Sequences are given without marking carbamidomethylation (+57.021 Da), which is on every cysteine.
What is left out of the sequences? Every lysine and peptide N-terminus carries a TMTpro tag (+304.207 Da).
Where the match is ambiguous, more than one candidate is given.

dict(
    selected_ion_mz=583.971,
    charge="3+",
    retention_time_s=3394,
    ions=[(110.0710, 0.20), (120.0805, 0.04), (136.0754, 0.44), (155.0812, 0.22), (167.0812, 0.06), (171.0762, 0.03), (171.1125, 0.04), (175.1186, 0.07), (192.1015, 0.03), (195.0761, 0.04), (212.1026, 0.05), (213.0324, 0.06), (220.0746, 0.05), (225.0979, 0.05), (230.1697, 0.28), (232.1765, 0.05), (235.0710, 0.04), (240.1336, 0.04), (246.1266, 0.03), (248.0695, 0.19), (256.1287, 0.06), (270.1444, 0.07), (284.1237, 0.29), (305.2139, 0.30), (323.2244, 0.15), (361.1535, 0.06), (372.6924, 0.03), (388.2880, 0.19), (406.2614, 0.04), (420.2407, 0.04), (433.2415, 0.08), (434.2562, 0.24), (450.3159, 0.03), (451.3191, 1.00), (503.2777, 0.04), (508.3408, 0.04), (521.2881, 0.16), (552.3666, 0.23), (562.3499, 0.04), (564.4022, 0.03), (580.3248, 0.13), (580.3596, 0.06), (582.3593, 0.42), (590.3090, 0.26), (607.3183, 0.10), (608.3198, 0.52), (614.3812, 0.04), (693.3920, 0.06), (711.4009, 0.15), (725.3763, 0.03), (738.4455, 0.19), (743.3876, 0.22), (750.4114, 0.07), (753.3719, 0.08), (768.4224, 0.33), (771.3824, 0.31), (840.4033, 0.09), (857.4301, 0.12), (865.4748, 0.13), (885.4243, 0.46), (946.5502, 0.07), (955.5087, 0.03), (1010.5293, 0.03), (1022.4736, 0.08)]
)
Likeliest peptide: ESSYNPGEMK
Match probability: 99%
Molecular formula: C63[13C]14H122N14[15N]4O25S; Share of listed intensity explained: 68%; Protein match: Urokinase-type plasminogen activator (Plau, P06869); Protein's organism: Mus musculus; Observed mass: 1748.891 Da; Residues whose order the peaks leave open: none
Peak annotations: 451.32 is y1 +K | 582.36 is y2 +M | 711.40 is y3 +E | 768.42 is y4 +G | 865.47 is y5 +P | 433.24 is y5(2+) | 434.26 is b1 +E | 521.29 is b2 +S | 608.32 is b3 +S | 771.38 is b4 +Y | 885.42 is b5 +N | 693.39 is y3-18 | 750.41 is y4-18 | 503.28 is b2-18 | 590.31 is b3-18 | 753.37 is b4-18 | 1022.47 is b7-17 | 406.26 is a1 | 580.32 is a3 | 743.39 is a4 | 857.43 is a5 | 155.08 is internal PG | 212.10 is internal NP | 284.12 is internal PGE | 136.08 is Imm-Y | 305.21 is intact tag

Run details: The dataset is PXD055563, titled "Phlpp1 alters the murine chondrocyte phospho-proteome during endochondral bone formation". Sample from Mus musculus. Sample conditions: material: chondrocytes; extract: total protein (unenriched); fraction: 09. The digestion used trypsin. What were the spectra measured on? Orbitrap Fusion Lumos.